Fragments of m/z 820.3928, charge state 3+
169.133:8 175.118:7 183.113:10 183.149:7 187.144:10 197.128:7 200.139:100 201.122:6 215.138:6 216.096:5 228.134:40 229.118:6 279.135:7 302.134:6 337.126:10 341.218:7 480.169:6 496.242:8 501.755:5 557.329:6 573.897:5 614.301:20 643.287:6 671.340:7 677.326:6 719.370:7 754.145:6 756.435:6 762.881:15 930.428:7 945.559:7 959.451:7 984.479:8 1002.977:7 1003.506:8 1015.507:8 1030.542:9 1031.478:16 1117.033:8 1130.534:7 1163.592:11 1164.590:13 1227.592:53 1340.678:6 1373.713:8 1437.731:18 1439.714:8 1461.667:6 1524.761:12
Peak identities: none made
ID: no peptide assigned
Precursor neutral mass: 2458.157 Da

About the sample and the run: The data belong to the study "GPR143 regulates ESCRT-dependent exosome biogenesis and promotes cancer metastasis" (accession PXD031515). The sample is from Homo sapiens. Data acquired on Q Exactive.